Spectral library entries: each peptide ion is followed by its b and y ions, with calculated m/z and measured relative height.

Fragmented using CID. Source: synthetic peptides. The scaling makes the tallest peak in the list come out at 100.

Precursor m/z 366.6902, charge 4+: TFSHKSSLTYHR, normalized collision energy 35
156.593 1 y2^2+
159.085 1 y3^3+
175.119 3 y1
201.108 1 b5^3+
230.119 1 b6^3+
230.462 1 y5^3+
237.111 1 b4^2+
238.124 2 y3^2+
249.123 10 b2
259.129 1 b7^3+
259.473 1 y6^3+
288.484 3 y7^3+
288.648 3 y4^2+
296.824 1 b8^3+
301.158 3 b5^2+
312.178 7 y2
331.182 6 y8^3+
336.155 2 b3
344.674 8 b6^2+
345.190 8 y5^2+
376.868 7 y9^3+
384.861 1 b10^3+
388.190 2 b7^2+
388.706 4 y6^2+
405.879 100 y10^3+
430.547 1 b11^3+
432.222 8 y7^2+
444.732 4 b8^2+
454.902 37 y11^3+
473.214 2 b4
475.241 7 y3
495.256 3 b9^2+
496.270 5 y8^2+
564.799 2 y9^2+
576.289 4 y4
601.309 1 b5
608.315 1 y10^2+
645.317 1 b11^2+
688.341 1 b6
689.373 1 y5
776.405 1 y6
863.437 1 y7
888.457 1 b8

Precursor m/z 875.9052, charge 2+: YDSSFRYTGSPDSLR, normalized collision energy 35
279.098 1 b2
288.203 1 y2
366.130 1 b3
366.188 1 y7^2+
375.235 12 y3
416.712 1 y8^2+
453.162 1 b4
460.201 1 b7^2+
490.262 1 y4
498.243 1 y9^2+
539.235 1 b9^2+
576.294 1 y10^2+
582.751 1 b10^2+
587.315 2 y5
600.230 1 b5
631.278 1 b11^2+
649.828 1 y11^2+
674.347 1 y6
693.344 1 y12^2+
731.368 3 y7
732.307 1 b13^2+
736.860 100 y13^2+
756.331 2 b6
832.416 4 y8
919.394 1 b7
995.479 6 y9
1020.442 1 b8
1077.464 1 b9
1151.580 1 y10
1164.496 3 b10
1261.548 1 b11
1298.649 1 y11
1376.575 19 b12
1463.607 1 b13
1576.691 2 b14

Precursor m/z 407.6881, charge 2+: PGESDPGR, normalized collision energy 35
155.081 6 b2
175.119 4 y1
232.140 1 y2
266.130 4 y5^2+
284.124 5 b3
329.193 100 y3
371.156 6 b4
444.220 6 y4
486.183 64 b5
531.252 6 y5
640.257 1 b7
660.295 13 y6
717.316 13 y7

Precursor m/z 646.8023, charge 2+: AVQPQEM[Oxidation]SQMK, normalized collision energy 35
278.153 2 y2
299.171 19 b3
396.224 1 b4
406.212 1 y3
449.194 1 y7^2+
493.244 4 y4
497.720 18 y8^2+
524.283 1 b5
561.750 46 y9^2+
611.284 1 y10^2+
640.279 3 y5
653.325 1 b6
769.322 3 y6
800.361 3 b7
887.393 1 b8
897.380 1 y7
994.433 100 y8
1015.451 1 b9
1122.492 3 y9
1146.492 3 b10

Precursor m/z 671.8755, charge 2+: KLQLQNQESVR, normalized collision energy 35
242.186 17 b2
274.187 4 y2
306.197 1 b5^2+
361.219 32 y3
363.219 1 b6^2+
366.685 1 y6^2+
370.245 10 b3
427.248 1 b7^2+
430.715 1 y7^2+
483.329 14 b4
487.257 2 y8^2+
490.262 22 y4
535.285 2 b9^2+
551.286 6 y9^2+
607.828 21 y10^2+
611.388 9 b5
618.321 24 y5
725.430 5 b6
732.363 74 y6
853.489 5 b7
860.422 85 y7
973.506 100 y8
982.532 16 b8
1069.564 4 b9
1101.565 69 y9
1168.632 11 b10
1214.649 41 y10

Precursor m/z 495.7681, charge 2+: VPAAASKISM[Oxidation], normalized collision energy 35
166.053 2 y1
197.128 6 b2
253.085 3 y2
268.166 3 b3
313.187 1 b7^2+
326.670 1 y6^2+
339.203 5 b4
366.169 1 y3
369.729 1 b8^2+
397.707 2 y8^2+
410.240 5 b5
413.245 1 b9^2+
446.234 100 y9^2+
581.296 11 y5
625.367 1 b7
652.333 17 y6
723.371 11 y7
738.451 3 b8
794.408 20 y8
825.483 3 b9
891.460 2 y9

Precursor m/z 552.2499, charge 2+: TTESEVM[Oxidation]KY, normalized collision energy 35
182.081 13 y1
203.103 23 b2
310.176 37 y2
332.145 7 b3
343.165 1 y5^2+
419.177 7 b4
451.202 12 y7^2+
457.212 26 y3
461.713 18 b8^2+
501.726 16 y8^2+
556.280 2 y4
647.288 11 b6
685.323 14 y5
772.355 59 y6
794.324 25 b7
901.397 100 y7
922.419 30 b8
1002.445 3 y8

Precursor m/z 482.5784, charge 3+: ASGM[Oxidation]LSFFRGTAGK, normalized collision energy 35
147.113 1 y1
159.076 4 b2
204.134 1 y2
216.098 1 b3
217.124 1 y5^2+
275.171 1 y3
295.174 1 y6^2+
363.133 2 b4
368.709 4 y7^2+
376.219 1 y4
433.241 2 y5
442.243 9 y8^2+
485.759 3 y9^2+
542.301 13 y10^2+
563.249 1 b6
586.282 3 b11^2+
615.819 10 y11^2+
644.329 100 y12^2+
650.311 3 b13^2+
687.845 28 y13^2+
710.318 1 b7
736.410 1 y7
857.386 1 b8
883.478 1 y8
970.510 1 y9
1013.487 1 b9
1083.595 1 y10

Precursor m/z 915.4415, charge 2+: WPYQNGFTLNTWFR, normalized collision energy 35
284.139 4 b2
322.187 10 y2
447.203 25 b3
469.248 6 y7^2+
508.267 14 y3
542.782 2 y8^2+
571.293 2 y9^2+
575.261 9 b4
609.314 25 y4
628.315 4 y10^2+
689.304 16 b5
692.344 4 y11^2+
723.357 47 y5
746.326 4 b6
773.875 15 y12^2+
822.402 79 y13^2+
836.441 48 y6
893.394 100 b7
937.489 70 y7
994.442 4 b8
1084.557 28 y8
1107.526 7 b9
1141.579 70 y9
1221.569 10 b10
1255.622 88 y10
1322.616 4 b11
1383.680 46 y11
1546.744 30 y12
1643.797 8 y13
1655.764 5 b13